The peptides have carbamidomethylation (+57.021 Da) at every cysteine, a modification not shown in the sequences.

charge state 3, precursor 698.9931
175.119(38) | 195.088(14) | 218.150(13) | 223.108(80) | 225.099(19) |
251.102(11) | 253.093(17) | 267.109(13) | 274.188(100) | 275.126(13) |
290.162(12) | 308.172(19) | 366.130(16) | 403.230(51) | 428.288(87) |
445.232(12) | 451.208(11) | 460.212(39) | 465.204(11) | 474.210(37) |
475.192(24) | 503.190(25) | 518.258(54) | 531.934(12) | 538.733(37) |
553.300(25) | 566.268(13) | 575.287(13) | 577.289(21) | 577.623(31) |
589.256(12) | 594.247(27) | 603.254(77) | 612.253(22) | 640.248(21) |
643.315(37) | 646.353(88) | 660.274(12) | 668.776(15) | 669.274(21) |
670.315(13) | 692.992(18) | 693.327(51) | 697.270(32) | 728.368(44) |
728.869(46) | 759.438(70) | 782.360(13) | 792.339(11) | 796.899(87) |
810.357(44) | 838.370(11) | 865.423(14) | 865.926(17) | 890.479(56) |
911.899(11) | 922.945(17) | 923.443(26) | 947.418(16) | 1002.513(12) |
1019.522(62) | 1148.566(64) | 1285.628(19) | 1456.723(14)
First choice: SYDHHGIHEEMLKDEVR, almost certain, 99%
Modified residues: none | Calculated monoisotopic mass: 2093.9589 Da | Bonds covered: 15 of 16 | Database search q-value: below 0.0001 | Order not fixed by the main ion series: S1-Y2
Assignments:
175.119(38) (y1) | 195.088(14) (HG internal) | 218.150(13) (?) | 223.108(80) (a2) | 225.099(19) (DH-CO internal) |
251.102(11) (b2) | 253.093(17) (DH internal) | 267.109(13) (HE internal) | 274.188(100) (y2) | 275.126(13) (HH internal) |
290.162(12) (?) | 308.172(19) (HGI internal) | 366.130(16) (b3) | 403.230(51) (y3) | 428.288(87) (?) |
445.232(12) (HHGI internal) | 451.208(11) (?) | 460.212(39) (?) | 465.204(11) (b8-H2O²⁺) | 474.210(37) (b8²⁺) |
475.192(24) (a4) | 503.190(25) (b4) | 518.258(54) (y4) | 531.934(12) (?) | 538.733(37) (b9²⁺) |
553.300(25) (?) | 566.268(13) (y9-NH3²⁺) | 575.287(13) (?) | 577.289(21) (y14³⁺) | 577.623(31) (y14³⁺ 13C) |
589.256(12) (?) | 594.247(27) (b10-H2O²⁺) | 603.254(77) (b10²⁺) | 612.253(22) (a5) | 640.248(21) (b5) |
643.315(37) (y10²⁺) | 646.353(88) (y5) | 660.274(12) (?) | 668.776(15) (b11²⁺) | 669.274(21) (a6) |
670.315(13) (?) | 692.992(18) (p-H2O³⁺) | 693.327(51) (?) | 697.270(32) (b6) | 728.368(44) (y12²⁺) |
728.869(46) (y12²⁺ 13C) | 759.438(70) (y6) | 782.360(13) (a7) | 792.339(11) (b7-H2O) | 796.899(87) (y13²⁺) |
810.357(44) (b7) | 838.370(11) (b14-NH3²⁺) | 865.423(14) (y14²⁺) | 865.926(17) (y14²⁺ 13C) | 890.479(56) (y7) |
911.899(11) (?) | 922.945(17) (y15²⁺) | 923.443(26) (y15²⁺ 13C) | 947.418(16) (b8) | 1002.513(12) (?) |
1019.522(62) (y8) | 1148.566(64) (y9) | 1285.628(19) (y10) | 1456.723(14) (?)

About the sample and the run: Species: Fusarium graminearum. Sample conditions: extract: stress granule-enriched fraction. Protein cleavage by trypsin. Instrument for these spectra: Q Exactive.